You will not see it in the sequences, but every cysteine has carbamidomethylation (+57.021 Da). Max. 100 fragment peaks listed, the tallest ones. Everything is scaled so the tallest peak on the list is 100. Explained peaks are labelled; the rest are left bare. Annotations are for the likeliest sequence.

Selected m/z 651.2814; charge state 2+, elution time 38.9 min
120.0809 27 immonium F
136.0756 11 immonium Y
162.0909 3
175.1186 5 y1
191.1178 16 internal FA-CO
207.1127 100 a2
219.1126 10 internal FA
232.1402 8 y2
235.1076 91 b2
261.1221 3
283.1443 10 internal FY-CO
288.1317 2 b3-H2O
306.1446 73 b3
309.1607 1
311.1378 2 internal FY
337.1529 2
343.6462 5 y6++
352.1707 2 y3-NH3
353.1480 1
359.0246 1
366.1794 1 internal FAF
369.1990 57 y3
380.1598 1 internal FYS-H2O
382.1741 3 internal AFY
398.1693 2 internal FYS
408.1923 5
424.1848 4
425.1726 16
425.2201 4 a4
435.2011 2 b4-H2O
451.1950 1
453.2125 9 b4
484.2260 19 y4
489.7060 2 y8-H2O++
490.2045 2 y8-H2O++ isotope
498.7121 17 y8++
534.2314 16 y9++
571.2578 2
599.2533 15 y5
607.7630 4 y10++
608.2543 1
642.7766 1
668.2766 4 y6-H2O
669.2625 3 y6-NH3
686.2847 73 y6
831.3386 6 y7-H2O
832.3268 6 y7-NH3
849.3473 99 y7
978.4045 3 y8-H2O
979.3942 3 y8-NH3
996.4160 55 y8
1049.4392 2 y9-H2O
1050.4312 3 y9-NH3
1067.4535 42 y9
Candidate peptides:
  SFAFYSDDHGR: confident, 99%
PTMs: none
Chemical formula: C58H76N16O19
Precursor mass error: +0.8 ppm
Bond coverage: 10 of 10
Taxon: Homo sapiens
Residues the ladder does not order: none

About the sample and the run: Sample organism: Homo sapiens. The experiment used HCD for fragmentation.